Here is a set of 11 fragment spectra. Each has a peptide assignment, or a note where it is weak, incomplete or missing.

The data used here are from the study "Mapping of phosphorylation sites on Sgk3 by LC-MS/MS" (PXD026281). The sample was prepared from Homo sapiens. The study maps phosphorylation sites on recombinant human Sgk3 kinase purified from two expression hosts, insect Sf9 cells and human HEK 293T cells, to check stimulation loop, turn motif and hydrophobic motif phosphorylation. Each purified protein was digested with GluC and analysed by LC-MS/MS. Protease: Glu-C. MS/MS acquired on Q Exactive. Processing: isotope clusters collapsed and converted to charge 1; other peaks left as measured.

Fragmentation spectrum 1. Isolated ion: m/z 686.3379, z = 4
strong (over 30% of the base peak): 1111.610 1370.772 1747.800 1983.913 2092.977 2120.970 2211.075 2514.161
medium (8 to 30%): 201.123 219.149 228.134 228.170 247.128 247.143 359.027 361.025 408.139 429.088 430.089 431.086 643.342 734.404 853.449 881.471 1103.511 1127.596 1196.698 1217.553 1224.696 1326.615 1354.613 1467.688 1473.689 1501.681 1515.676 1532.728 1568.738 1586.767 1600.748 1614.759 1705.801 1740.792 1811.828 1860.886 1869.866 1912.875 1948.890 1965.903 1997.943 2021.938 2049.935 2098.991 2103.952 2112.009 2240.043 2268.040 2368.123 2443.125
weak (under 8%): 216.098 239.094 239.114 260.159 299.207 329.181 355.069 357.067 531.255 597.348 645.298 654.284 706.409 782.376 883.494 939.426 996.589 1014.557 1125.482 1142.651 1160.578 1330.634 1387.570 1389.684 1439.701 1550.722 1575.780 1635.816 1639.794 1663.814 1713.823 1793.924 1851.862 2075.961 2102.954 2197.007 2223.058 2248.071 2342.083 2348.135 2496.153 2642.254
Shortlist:
#1 VKATAGDTHLGGEDFDNRLVNHFVE via the M+1 peak (very strong)
Matched intensity: 22%
Backbone bonds with an ion: 13 of 24
What each peak is: 228.134 internal LGG | 228.170 b2 | 247.128 y2 | 299.207 b3 | 531.255 y4 | 643.342 b7 | 645.298 y5 | 1127.596 y9 | 1389.684 y11 | 1747.800 y15 | 1860.886 y16 | 2098.991 y18 | 2197.007 y19-NH3 | 2211.075 b21 | 2342.083 y21 | 2348.135 b22 | 2443.125 y22 | 2496.153 y23-H2O | 2514.161 y23 | 2642.254 y24

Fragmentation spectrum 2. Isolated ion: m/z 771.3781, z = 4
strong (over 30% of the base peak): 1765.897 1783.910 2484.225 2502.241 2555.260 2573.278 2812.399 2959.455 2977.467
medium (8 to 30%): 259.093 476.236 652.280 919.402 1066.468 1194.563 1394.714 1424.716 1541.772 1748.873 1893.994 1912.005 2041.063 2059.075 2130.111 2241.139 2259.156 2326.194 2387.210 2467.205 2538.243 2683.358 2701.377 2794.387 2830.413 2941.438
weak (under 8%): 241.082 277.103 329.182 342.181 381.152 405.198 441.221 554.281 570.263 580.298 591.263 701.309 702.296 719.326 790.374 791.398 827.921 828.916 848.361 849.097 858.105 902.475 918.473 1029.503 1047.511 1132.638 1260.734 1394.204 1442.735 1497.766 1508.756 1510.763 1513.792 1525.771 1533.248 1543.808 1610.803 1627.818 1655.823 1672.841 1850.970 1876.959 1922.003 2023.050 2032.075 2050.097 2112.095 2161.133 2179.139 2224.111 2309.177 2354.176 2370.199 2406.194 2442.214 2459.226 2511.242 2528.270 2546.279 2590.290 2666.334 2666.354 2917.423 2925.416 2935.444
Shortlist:
#1 HNERDRRIYANM(+57.02)FKKFAEQDAKEE (very weak)
#2 HNERDRRIYANMFK(+57.02)KFAEQDAKEE (very weak)
What each peak is for the leading candidate: 259.093 y2-H2O | 277.103 y2 | 381.152 b3 | 405.198 y3 | 476.236 y4 | 591.263 y5 | 652.280 b5 | 701.309 y6-H2O | 702.296 y6-NH3 | 719.326 y6 | 790.374 b6-H2O | 848.361 y7 | 919.402 y8 | 1066.468 y9 | 1194.563 y10 | 2917.423 b23-H2O | 2935.444 b23

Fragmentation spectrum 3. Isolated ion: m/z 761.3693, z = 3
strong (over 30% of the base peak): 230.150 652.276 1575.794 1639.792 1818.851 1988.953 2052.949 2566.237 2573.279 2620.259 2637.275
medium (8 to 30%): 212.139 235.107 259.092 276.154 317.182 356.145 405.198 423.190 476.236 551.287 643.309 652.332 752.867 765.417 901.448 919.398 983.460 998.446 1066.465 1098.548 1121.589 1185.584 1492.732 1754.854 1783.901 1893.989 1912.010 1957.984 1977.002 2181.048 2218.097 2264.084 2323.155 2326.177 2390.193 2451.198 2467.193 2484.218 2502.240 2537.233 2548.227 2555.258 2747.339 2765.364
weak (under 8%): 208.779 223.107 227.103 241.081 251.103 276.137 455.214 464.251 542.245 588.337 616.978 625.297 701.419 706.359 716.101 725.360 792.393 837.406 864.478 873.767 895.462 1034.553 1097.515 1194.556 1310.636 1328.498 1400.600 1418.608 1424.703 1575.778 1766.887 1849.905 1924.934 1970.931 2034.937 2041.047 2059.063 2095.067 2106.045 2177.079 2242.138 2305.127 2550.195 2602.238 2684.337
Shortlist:
#1 TKSFYPEEVSSM(+31.99)VLTKM(+15.99)KE (strong)
Matched intensity: 28%
Backbone bonds with an ion: 10 of 18
What each peak is: 212.139 b2-H2O | 230.150 b2 | 276.154 y2 | 317.182 b3 | 356.145 internal PEE | 423.190 y3 | 455.214 internal PEEV | 464.251 b4 | 542.245 internal PEEVS | 551.287 y4 | 588.337 y5-CH4SO | 652.332 y5 | 701.419 y6-CH4SO | 706.359 b6-H2O | 765.417 y6 | 864.478 y7 | 983.460 y16++ | 1097.515 y9-NH3 | 1400.600 b12-H2O | 1418.608 b12 | 1754.854 y15-CH4SO | 1818.851 y15 | 1988.953 y17-CH4SO | 2034.937 y17-H2O | 2052.949 y17 | 2181.048 y18

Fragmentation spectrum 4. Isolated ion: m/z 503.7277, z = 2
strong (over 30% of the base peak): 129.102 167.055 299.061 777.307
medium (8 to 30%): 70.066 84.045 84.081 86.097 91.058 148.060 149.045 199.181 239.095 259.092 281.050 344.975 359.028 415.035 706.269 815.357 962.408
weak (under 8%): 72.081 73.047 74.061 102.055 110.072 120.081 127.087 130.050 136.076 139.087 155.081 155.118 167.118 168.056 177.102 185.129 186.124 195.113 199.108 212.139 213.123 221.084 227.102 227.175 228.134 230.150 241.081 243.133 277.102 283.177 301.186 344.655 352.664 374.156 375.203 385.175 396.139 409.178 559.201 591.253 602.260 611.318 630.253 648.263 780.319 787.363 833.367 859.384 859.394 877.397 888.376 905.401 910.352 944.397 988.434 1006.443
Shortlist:
#1 TKAFYPEE + a sodium ion in place of a proton (+21.982 Da) (site open) (strong)
What each peak is: 70.066 immonium P | 74.061 a1 | 84.045 immonium E-H2O | 84.081 immonium K-NH3 | 102.055 immonium E | 120.081 immonium F | 130.050 y1-H2O | 136.076 immonium Y | 148.060 y1 | 212.139 b2-H2O | 213.123 b2-NH3 | 230.150 b2 | 283.177 b3-H2O | 301.186 b3 | 396.139 y3 | 559.201 y4 | 611.318 b5 | 706.269 y5 | 777.307 y6 | 859.394 b7 | 888.376 y7-NH3 | 905.401 y7 | 1006.443 precursor

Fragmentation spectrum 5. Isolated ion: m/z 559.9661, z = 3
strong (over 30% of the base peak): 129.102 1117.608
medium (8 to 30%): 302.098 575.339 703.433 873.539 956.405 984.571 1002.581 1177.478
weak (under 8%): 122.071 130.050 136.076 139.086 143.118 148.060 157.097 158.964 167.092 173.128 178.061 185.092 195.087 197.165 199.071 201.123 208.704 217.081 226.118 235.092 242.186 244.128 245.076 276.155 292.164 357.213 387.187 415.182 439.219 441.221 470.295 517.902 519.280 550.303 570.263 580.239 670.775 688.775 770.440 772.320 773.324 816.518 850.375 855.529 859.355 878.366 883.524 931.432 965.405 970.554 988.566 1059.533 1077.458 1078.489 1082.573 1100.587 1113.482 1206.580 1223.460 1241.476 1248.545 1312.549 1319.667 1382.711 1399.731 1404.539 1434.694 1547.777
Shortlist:
#1 KLDIKLDSEDKDKE via the M+2 peak (strong)
Matched intensity: 9%
Backbone bonds with an ion: 10 of 13
What each peak is: 130.050 y1-H2O | 148.060 y1 | 242.186 b2 | 276.155 y2 | 357.213 b3 | 470.295 b4 | 519.280 y4 | 850.375 y7 | 965.405 y8 | 1078.489 y9 | 1206.580 y10 | 1319.667 y11 | 1382.711 b12-H2O | 1434.694 y12 | 1547.777 y13

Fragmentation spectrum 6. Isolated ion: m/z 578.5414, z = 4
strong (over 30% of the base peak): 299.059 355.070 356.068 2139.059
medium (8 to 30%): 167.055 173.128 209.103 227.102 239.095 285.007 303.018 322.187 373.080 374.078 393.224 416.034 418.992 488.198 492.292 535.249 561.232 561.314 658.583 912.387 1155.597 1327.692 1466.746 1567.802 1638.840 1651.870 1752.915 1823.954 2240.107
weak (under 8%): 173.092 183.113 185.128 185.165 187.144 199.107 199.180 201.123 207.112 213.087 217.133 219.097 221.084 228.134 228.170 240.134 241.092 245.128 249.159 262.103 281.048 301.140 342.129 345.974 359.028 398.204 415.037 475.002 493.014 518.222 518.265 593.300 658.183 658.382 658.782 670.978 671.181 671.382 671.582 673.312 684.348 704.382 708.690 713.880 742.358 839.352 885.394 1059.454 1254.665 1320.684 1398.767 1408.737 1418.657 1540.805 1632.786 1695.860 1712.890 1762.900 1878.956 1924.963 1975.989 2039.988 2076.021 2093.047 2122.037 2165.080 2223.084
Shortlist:
#1 ATVDW(+3.99)FRRYKVPDGKPENE (moderate)
What each peak is: 173.092 b2 | 262.103 y2 | 488.198 y4 | 673.312 y6 | 713.880 b11++ | 885.394 y8 | 1327.692 b10 | 1408.737 b11-H2O | 1638.840 b13 | 1695.860 b14 | 1823.954 b15 | 1924.963 y15 | 2039.988 y16 | 2122.037 y17-NH3 | 2139.059 y17 | 2223.084 y18-NH3 | 2240.107 y18

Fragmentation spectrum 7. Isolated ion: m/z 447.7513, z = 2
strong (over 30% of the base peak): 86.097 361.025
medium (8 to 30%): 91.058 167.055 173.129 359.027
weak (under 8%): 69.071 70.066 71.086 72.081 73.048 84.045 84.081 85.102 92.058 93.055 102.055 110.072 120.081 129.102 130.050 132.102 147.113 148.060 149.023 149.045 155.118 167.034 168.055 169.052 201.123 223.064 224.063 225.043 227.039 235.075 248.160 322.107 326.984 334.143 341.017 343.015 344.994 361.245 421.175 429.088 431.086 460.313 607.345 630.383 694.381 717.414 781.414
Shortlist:
#1 ISSM(+15.99)VLTK (very strong)
Matched intensity: 47%
Backbone bonds with an ion: 7 of 7
What each peak is: 72.081 immonium V | 84.081 immonium K-NH3 | 86.097 immonium L/I | 129.102 y1-H2O | 147.113 y1 | 173.129 a2 | 201.123 b2 | 248.160 y2 | 322.107 internal SSM(+15.99) | 334.143 internal SM(+15.99)V | 361.245 y3 | 421.175 internal SSM(+15.99)V | 460.313 y4 | 607.345 y5 | 630.383 y6-CH4SO | 694.381 y6 | 717.414 y7-CH4SO | 781.414 y7

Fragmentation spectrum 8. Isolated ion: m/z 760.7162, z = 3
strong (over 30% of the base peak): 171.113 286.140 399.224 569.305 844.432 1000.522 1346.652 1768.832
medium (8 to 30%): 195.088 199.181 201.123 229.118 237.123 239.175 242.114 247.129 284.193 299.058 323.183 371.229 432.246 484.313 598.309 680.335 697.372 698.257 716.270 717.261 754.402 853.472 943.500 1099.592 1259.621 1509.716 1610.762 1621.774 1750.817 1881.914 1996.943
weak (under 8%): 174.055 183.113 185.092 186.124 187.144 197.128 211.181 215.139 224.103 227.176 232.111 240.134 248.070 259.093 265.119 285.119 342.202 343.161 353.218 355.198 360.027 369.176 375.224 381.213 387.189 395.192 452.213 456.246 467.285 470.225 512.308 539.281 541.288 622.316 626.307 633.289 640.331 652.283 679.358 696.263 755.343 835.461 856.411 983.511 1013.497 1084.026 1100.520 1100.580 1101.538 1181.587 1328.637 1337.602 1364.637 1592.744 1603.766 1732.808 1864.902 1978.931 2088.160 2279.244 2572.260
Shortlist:
#1 IGIDLGTTYSC(+57.02)VGVFQHGKVE (very strong)
Matched intensity: 68%
Backbone bonds with an ion: 18 of 20
What each peak is: 171.113 b2 | 186.124 internal GK | 195.088 internal HG | 229.118 y2-H2O | 237.123 internal TY-CO | 247.129 y2 | 248.070 internal SC(+57.02) | 265.119 internal TY | 284.193 b3 | 286.140 internal GID | 323.183 internal HGK | 342.202 internal IDL | 371.229 a4 | 375.224 y3 | 381.213 b4-H2O | 387.189 internal DLGT | 399.224 b4 | 432.246 y4 | 484.313 a5 | 512.308 b5 | 541.288 y10-H2O++ | 569.305 y5 | 679.358 y6-H2O | 680.335 y6-NH3 | 844.432 y7 | 856.411 y15++ | 943.500 y8 | 1000.522 y9 | 1084.026 y20++ | 1099.592 y10 | 1259.621 y11 | 1328.637 y12-H2O | 1346.652 y12 | 1509.716 y13 | 1592.744 y14-H2O | 1610.762 y14 | 1750.817 y16-H2O | 1768.832 y16 | 1864.902 y17-NH3 | 1881.914 y17 | 1978.931 y18-H2O | 1996.943 y18

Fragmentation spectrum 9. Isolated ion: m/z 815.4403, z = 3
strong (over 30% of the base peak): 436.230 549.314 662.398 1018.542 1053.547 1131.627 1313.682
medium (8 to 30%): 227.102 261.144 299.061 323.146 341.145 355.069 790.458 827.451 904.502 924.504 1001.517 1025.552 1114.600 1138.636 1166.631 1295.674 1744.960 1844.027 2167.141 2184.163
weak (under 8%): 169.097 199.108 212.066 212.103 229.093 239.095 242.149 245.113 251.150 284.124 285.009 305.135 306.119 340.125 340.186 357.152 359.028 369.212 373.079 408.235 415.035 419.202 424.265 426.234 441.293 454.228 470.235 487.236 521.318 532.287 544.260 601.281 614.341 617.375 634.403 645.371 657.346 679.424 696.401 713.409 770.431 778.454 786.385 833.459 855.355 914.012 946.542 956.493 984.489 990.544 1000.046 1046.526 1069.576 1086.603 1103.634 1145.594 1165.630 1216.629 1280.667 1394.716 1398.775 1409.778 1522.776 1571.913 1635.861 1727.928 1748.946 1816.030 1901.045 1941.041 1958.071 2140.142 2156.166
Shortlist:
#1 ANHLLLQNNLPAVRW(+3.99)VGGPEIE (strong)
Matched intensity: 66%
Backbone bonds with an ion: 16 of 21
What each peak is: 169.097 internal PA | 199.108 internal PE-CO | 212.103 internal GGP | 227.102 internal PE | 229.093 internal NN | 242.149 internal LQ | 251.150 internal HL | 261.144 y2 | 284.124 internal GPE | 305.135 b3-H2O | 306.119 b3-NH3 | 323.146 b3 | 340.186 internal PEI | 341.145 internal GGPE | 357.152 internal QNN | 408.235 a4 | 419.202 b4-NH3 | 424.265 internal PAVR | 436.230 b4 | 470.235 internal LQNN | 487.236 y4 | 521.318 a5 | 532.287 b5-NH3 | 544.260 y5 | 549.314 b5 | 601.281 y6 | 614.341 internal PAVRW(+3.99) | 634.403 a6 | 645.371 b6-NH3 | 657.346 y12++ | 662.398 b6 | 713.409 internal PAVRW(+3.99)V | 790.458 b7 | 904.502 b8 | 914.012 b16-NH3++ | 990.544 a9 | 1001.517 b9-NH3 | 1018.542 b9 | 1046.526 y9 | 1103.634 a10 | 1114.600 b10-NH3 | 1131.627 b10 | 1145.594 y10 | 1216.629 y11 | 1295.674 y12-H2O | 1313.682 y12 | 1398.775 b13 | 1727.928 b15-NH3 | 1744.960 b15 | 1816.030 a16 | 1844.027 b16 | 1901.045 b17 | 1941.041 b18-NH3 | 1958.071 b18 | 2156.166 a20 | 2167.141 b20-NH3 | 2184.163 b20

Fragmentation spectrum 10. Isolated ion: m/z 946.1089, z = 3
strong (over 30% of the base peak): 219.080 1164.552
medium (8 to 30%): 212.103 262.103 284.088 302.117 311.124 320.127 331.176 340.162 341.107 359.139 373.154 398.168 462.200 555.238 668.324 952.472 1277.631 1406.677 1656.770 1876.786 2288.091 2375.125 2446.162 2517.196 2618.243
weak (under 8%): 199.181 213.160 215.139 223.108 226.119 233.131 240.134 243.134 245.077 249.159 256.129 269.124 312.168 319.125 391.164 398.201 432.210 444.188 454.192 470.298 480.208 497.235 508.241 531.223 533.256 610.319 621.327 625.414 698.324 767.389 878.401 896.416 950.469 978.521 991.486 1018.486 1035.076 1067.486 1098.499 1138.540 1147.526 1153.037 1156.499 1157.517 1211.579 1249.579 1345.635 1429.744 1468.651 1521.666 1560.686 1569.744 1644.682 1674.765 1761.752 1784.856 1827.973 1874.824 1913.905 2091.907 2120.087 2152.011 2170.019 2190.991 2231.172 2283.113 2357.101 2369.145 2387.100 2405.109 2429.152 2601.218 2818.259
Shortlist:
#1 M(+15.99)ATAASSSSLEKSYELPDGQVITIGNE and a sodium ion in place of a proton (+21.982 Da), position not fixed by the fragments (strong)
What each peak is: 213.160 internal VI | 215.139 internal IT | 219.080 b2 | 243.134 internal LE | 256.129 b3-CH4SO | 262.103 internal SSS | 284.088 y2 | 302.117 b3-H2O | 320.127 b3 | 341.107 y3 | 373.154 b4-H2O | 391.164 b4 | 398.168 internal PDGQ | 398.201 b5-CH4SO | 444.188 b5-H2O | 454.192 y4 | 462.200 b5 | 497.235 internal PDGQV | 508.241 internal EKSY | 531.223 b6-H2O | 555.238 y5 | 610.319 internal PDGQVI | 668.324 y6 | 767.389 y7 | 952.472 y9 | 1147.526 y11-NH3 | 1164.552 y11 | 1249.579 b13-H2O | 1277.631 y12 | 1406.677 y13 | 1569.744 y14 | 1656.770 y15 | 1784.856 y16 | 1913.905 y17 | 2288.091 y21 | 2357.101 y22-H2O | 2375.125 y22 | 2429.152 y23-NH3 | 2446.162 y23 | 2517.196 y24 | 2601.218 y25-NH3 | 2618.243 y25

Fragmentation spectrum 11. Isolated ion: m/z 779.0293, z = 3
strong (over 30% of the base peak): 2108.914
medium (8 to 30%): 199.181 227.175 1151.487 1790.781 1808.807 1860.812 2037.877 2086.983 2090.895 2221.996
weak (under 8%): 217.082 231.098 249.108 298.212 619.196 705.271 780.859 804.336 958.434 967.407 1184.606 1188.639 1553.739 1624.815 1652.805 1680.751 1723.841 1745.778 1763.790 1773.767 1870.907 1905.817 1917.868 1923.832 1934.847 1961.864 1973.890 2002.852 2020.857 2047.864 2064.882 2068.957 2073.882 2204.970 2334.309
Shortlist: no peptide assigned